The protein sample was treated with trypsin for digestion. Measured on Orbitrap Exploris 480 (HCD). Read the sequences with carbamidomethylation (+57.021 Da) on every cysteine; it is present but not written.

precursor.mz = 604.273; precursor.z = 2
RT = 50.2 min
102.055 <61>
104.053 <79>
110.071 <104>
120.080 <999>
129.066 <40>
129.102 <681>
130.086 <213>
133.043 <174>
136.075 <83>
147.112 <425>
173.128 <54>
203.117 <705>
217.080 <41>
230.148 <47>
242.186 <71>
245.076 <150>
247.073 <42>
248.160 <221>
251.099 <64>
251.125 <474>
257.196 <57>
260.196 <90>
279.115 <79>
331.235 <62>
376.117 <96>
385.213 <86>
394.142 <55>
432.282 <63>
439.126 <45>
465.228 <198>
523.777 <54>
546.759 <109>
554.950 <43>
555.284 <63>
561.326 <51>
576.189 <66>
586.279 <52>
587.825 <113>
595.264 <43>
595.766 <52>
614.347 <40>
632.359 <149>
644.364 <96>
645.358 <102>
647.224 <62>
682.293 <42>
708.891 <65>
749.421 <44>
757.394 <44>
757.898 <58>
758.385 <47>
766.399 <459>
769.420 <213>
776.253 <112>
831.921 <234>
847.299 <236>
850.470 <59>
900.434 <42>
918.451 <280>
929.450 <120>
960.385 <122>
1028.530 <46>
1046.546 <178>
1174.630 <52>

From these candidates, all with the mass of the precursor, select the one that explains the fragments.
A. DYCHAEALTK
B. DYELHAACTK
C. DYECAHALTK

Candidate A: DYCHAEALTK.

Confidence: 0.99
Peak assignments: 102.06 [immonium E] | 110.07 [immonium H] | 129.10 [y1-H2O] | 130.09 [y1-NH3] | 133.04 [immonium C(cam)] | 136.08 [immonium Y] | 147.11 [y1] | 230.15 [y2-H2O] | 248.16 [y2] | 251.10 [a2] | 385.21 [y7^2] | 432.28 [y4] | 439.13 [b3] | 465.23 [y8^2] | 546.76 [y9^2] | 561.33 [y5] | 576.19 [b4] | 595.26 [precursor-H2O^2] | 595.77 [precursor-NH3^2] | 614.35 [y6-H2O] | 632.36 [y6] | 647.22 [b5] | 769.42 [y7] | 847.30 [b7] | 929.45 [y8] | 960.39 [b8]